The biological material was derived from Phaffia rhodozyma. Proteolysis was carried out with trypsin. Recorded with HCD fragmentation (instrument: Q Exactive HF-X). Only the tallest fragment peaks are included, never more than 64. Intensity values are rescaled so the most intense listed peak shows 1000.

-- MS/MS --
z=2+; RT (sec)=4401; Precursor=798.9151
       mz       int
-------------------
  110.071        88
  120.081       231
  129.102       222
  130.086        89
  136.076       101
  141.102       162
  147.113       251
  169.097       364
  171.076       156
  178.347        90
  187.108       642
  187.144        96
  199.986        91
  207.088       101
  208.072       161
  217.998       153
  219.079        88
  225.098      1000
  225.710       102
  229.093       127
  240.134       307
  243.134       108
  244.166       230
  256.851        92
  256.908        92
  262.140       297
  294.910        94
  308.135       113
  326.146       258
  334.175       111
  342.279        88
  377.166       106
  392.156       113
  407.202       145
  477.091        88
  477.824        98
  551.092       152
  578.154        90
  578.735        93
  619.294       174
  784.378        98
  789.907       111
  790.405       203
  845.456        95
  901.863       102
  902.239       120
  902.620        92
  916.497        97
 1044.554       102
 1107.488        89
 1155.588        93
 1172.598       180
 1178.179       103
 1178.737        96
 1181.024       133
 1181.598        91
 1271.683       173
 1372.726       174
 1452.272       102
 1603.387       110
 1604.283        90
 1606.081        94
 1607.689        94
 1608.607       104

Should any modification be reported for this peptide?
No modification to report.

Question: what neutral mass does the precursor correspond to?
Evaluating 2 × (m/z − 1.00728) gives 1595.816 Da.

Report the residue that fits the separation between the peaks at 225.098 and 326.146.
The observed gap, 101.048, agrees with the residue mass of threonine (T), 101.048.

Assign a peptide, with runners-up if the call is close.
* SHTVQQALLELDDK (prob. 99%)

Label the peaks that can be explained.
225.098 b(2); 262.140 y(2); 326.146 b(3); 147.113 y(1); 129.102 y(1)-H2O; 790.405 prec-NH3 2+; 619.294 y(5); 1372.726 y(12); 1271.683 y(11); 407.202 b(4)-H2O; 308.135 b(3)-H2O; 789.907 prec-H2O 2+; 377.166 y(3); 1044.554 y(9); 207.088 b(2)-H2O; 916.497 y(8); 845.456 y(7); 1155.588 y(10)-NH3; 130.086 y(1)-NH3; 110.071 immonium H

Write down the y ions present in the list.
y1, y2, y3, y5, y7, y8, y9, y11 and y12.